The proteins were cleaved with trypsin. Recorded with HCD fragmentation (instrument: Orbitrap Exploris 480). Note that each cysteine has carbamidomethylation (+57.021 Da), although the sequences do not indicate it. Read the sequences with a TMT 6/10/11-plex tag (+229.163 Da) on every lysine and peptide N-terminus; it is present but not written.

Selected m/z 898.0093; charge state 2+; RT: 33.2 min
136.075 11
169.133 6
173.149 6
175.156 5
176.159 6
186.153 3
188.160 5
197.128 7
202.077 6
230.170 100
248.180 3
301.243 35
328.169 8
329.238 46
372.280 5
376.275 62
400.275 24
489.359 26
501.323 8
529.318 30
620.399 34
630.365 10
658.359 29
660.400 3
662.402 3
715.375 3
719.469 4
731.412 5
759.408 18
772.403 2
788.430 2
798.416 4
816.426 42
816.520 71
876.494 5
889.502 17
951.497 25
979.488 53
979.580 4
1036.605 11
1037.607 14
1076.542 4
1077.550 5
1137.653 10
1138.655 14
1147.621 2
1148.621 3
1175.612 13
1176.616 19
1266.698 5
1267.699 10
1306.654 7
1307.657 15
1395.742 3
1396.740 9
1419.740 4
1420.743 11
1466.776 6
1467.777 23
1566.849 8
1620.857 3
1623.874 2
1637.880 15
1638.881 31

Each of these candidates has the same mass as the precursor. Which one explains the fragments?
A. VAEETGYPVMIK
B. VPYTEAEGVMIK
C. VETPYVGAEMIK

A. How many b and y ions match? 22 for A, 10 for B and 8 for C.

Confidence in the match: 99%
Ions assigned: {"230.170": "intact tag", "816.520": "y5", "376.275": "y1", "979.488": "b7", "329.238": "b1", "816.426": "b6", "301.243": "a1", "620.399": "y3", "529.318": "b3", "658.359": "b4", "489.359": "y2", "951.497": "a7", "400.275": "b2", "759.408": "b5", "1037.607": "y7 13C", "1175.612": "b9", "136.075": "imm Y", "1036.605": "y7", "630.365": "a4", "1137.653": "y8", "501.323": "a3", "328.169": "int. PVM", "197.128": "int. PV", "1306.654": "b10", "1466.776": "y11", "169.133": "int. PV-CO", "1266.698": "y9", "731.412": "a5", "1077.550": "b8 13C", "372.280": "a2", "1076.542": "b8", "979.580": "y6", "1419.740": "b11", "719.469": "y4", "798.416": "b6-H2O", "1148.621": "a9 13C", "1395.742": "y10", "788.430": "a6", "1147.621": "a9"}